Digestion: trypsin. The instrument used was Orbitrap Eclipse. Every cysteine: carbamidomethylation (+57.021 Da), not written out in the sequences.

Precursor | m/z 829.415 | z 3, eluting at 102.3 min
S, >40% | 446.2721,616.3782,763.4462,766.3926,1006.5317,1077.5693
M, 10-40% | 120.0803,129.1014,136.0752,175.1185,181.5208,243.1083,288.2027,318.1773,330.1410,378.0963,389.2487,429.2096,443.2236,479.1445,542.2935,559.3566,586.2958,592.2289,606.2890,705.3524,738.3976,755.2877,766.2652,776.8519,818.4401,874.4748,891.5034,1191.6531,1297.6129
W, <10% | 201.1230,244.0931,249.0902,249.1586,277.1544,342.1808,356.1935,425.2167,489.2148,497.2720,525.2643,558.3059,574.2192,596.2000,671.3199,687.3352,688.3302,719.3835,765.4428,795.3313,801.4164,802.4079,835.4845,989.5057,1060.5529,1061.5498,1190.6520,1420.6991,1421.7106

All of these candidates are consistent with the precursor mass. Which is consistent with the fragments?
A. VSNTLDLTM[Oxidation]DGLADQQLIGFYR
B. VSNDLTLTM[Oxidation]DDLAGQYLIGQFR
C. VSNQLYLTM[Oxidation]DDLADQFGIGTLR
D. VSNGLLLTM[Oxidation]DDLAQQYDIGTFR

C (VSNQLYLTM[Oxidation]DDLADQFGIGTLR).

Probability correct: 99%
Labelled peaks: 175.1185 -> y1; 288.2027 -> y2; 389.2487 -> y3; 446.2721 -> y4; 559.3566 -> y5; 616.3782 -> y6; 763.4462 -> y7; 891.5034 -> y8; 1006.5317 -> y9; 1077.5693 -> y10; 1190.6520 -> y11; 1420.6991 -> y13; 429.2096 -> b4; 542.2935 -> b5; 705.3524 -> b6; 818.4401 -> b7; 874.4748 -> y8-NH3; 989.5057 -> y9-NH3; 525.2643 -> b5-NH3; 688.3302 -> b6-NH3; 801.4164 -> b7-NH3; 243.1083 -> int. NQ; 244.0931 -> int. DQ; 249.0902 -> int. TM[Oxidation]; 249.1586 -> int. LY-CO; 277.1544 -> int. LY; 330.1410 -> int. SNQ; 356.1935 -> int. NQL; 378.0963 -> int. M[Oxidation]DD; 443.2236 -> int. SNQL; 479.1445 -> int. TM[Oxidation]DD; 120.0803 -> imm(F); 136.0752 -> imm(Y); 1191.6531 -> y11 iso1; 1421.7106 -> y13 iso1